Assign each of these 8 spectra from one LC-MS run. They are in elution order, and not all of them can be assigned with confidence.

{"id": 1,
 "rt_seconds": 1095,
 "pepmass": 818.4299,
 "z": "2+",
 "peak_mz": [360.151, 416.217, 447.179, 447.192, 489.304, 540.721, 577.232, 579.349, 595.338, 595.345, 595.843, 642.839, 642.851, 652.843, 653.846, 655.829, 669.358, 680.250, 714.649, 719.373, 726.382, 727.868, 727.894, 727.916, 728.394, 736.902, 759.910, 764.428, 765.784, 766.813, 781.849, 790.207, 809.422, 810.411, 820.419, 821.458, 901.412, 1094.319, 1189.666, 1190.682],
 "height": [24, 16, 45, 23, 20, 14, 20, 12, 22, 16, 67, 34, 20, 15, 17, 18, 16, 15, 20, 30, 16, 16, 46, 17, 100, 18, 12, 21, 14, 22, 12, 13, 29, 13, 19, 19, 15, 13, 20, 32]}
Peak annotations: [(579.349, "y5"), (489.304, "y8++ +NKR"), (1189.666, "y10 +PD"), (595.338, "y10++"), (652.843, "y11++ +D"), (726.382, "y12++ +F"), (447.192, "b4"), (901.412, "b8"), (642.839, "b11++ +RVK"), (727.894, "b13++ +GI"), (719.373, "b13-NH3++"), (809.422, "p-H2O++")]
Best candidate: SPFDPDNKRVKGIY
Reliability: 99%
Other contenders: none

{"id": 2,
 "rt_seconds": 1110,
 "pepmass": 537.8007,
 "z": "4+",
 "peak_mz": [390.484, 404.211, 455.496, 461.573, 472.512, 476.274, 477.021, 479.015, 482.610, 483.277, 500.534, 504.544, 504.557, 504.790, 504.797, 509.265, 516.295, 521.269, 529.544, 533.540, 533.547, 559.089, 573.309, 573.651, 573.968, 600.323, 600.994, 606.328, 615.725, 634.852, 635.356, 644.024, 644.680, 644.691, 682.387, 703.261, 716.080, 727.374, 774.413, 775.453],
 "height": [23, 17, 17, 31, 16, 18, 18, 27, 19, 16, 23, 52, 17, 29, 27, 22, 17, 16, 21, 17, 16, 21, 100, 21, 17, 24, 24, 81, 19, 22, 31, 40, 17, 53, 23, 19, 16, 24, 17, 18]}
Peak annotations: [(509.265, "b10++"), (573.309, "b16+++"), (606.328, "b17+++ +V"), (644.024, "b18+++ +L"), (533.540, "p-NH3++++")]
Best candidate: RGAVGGTFDRLHNAHKVLLS
Reliability: 60%
Other contenders: none

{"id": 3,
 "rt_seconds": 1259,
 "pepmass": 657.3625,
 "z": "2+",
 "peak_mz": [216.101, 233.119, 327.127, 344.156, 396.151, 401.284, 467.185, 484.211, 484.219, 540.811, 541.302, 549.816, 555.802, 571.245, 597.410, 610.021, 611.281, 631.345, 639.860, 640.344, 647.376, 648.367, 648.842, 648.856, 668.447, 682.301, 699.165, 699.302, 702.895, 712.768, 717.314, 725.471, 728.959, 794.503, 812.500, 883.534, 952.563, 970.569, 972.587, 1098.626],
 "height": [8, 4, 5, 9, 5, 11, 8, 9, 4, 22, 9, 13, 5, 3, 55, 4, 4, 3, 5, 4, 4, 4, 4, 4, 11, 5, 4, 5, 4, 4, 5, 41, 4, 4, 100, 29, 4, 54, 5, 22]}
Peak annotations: [(401.284, "y3 +LLR"), (597.410, "y5 +PV"), (668.447, "y6 +A"), (725.471, "y7 +G"), (812.500, "y8 +S"), (883.534, "y9 +A"), (970.569, "y10 +S"), (1098.626, "y11 +Q"), (549.816, "y11++"), (216.101, "b2 +SQ"), (344.156, "b3 +Q"), (717.314, "b8"), (952.563, "y10-H2O"), (540.811, "y11-H2O++"), (541.302, "y11-NH3++"), (327.127, "b3-NH3"), (484.219, "b5-H2O"), (571.245, "b6-H2O"), (699.302, "b8-H2O"), (648.367, "p-H2O++"), (648.856, "p-NH3++")]
Best candidate: SQQSASGAPVLLR
Reliability: 99%
Other contenders: none

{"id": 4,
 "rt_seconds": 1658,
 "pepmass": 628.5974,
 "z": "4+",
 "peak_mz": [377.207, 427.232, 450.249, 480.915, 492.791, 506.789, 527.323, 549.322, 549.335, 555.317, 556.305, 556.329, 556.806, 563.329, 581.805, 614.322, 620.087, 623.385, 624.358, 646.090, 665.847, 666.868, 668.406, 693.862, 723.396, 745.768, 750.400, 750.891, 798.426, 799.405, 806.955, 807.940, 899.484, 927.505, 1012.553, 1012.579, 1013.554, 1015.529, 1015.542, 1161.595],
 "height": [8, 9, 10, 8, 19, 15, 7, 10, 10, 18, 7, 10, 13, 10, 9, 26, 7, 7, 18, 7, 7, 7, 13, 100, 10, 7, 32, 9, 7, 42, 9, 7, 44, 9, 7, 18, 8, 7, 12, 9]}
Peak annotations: [(614.322, "y6"), (799.405, "y8 +GQ"), (927.505, "y9 +K"), (1161.595, "y11 +FS"), (693.862, "y14++ +GAP"), (750.400, "y15++ +I"), (806.955, "y16++ +I"), (899.484, "b8"), (450.249, "b8++"), (1012.579, "b9 +I"), (506.789, "b9++"), (563.329, "b10++ +I"), (798.426, "y16-NH3++"), (377.207, "b7-NH3++"), (666.868, "b13-H2O++"), (555.317, "internal PKSLE")]
Best candidate: [Acetyl]-SSKPKSLEIIGAPFSKGQPRGGVE
Reliability: 90%
Other contenders: none

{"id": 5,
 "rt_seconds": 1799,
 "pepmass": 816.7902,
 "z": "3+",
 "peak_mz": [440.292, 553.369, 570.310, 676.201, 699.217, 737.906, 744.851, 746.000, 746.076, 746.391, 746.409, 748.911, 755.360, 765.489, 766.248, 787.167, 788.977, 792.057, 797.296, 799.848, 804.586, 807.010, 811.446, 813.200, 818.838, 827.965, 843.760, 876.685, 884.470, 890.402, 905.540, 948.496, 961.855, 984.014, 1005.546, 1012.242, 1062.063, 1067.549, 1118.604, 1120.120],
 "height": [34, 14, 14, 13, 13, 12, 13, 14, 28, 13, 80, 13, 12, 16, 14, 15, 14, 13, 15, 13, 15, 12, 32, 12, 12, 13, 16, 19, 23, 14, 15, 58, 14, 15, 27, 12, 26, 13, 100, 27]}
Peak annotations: [(884.470, "y16++"), (948.496, "y17++ +Q"), (1062.063, "y19++ +NL"), (1118.604, "y20++ +L"), (746.076, "y20+++"), (440.292, "b4"), (553.369, "b5 +L")]
Best candidate: LVLNLQDESFTRGSDSLIKGKK
Reliability: 60%
Other contenders: none

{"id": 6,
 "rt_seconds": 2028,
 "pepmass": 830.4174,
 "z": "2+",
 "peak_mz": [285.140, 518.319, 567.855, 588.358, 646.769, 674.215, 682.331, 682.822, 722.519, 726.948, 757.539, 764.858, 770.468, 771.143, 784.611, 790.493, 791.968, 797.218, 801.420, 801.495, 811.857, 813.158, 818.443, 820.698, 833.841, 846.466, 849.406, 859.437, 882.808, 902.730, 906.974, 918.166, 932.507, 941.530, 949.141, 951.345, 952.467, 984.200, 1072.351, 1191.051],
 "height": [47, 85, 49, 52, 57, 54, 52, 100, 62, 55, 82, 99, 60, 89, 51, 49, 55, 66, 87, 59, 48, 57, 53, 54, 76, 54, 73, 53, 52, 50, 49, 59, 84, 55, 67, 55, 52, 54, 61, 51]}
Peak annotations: [(932.507, "y8"), (764.858, "b15++"), (818.443, "y7-NH3"), (682.331, "b14-H2O++"), (682.822, "b14-NH3++")]
Best candidate: EGANGPTTPEADKIFL
Reliability: 60%
Other contenders: none

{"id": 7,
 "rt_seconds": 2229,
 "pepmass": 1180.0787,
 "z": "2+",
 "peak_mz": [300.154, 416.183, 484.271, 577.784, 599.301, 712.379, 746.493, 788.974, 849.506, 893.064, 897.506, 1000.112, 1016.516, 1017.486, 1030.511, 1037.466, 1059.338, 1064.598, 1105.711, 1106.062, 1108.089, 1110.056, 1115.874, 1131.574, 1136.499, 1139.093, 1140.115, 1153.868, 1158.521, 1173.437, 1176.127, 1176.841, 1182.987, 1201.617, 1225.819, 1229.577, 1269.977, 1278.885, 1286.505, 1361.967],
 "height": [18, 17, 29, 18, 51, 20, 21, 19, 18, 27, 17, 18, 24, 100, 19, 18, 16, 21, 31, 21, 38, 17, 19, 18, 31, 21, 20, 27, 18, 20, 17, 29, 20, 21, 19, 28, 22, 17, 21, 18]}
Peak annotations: [(1017.486, "y9"), (1201.617, "y11 +AL"), (484.271, "b5"), (599.301, "b6 +D"), (712.379, "b7 +I"), (1158.521, "b11"), (1229.577, "b12 +A"), (300.154, "internal EVA")]
Best candidate: AIEVADISTEEALPNLSNTEKD
Reliability: 90%
Other contenders: none

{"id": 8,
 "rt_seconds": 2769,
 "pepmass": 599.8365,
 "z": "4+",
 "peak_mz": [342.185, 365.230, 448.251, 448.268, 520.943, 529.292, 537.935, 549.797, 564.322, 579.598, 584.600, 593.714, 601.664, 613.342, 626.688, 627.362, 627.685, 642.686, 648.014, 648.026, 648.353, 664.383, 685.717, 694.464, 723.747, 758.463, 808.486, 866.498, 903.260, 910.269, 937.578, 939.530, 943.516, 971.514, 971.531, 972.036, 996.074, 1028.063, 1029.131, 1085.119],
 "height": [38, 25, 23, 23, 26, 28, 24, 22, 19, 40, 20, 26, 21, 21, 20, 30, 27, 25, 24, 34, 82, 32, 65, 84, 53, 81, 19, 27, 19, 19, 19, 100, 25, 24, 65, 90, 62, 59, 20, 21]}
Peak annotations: [(758.463, "y6"), (448.268, "y7++ +H"), (971.531, "y16++"), (648.026, "y16+++"), (1028.063, "y17++ +L"), (685.717, "y17+++"), (342.185, "b3 +PMI"), (694.464, "y6-CH4SO"), (939.530, "y16-CH4SO++"), (996.074, "y17-CH4SO++"), (627.362, "internal PIRM[Oxidation]L"), (972.036, "y16++ isotope")]
Best candidate: PMILGYWNVRGLTHPIRM[Oxidation]LL
Reliability: 60%
Other contenders: none

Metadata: The biological material was derived from Mus musculus. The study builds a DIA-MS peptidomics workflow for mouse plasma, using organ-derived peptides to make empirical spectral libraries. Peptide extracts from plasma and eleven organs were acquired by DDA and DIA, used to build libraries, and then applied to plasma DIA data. Experimental condition: material: liver; extract: endogenous peptide extract. No protease was used to prepare these peptides. Analysis was carried out on timsTOF HT.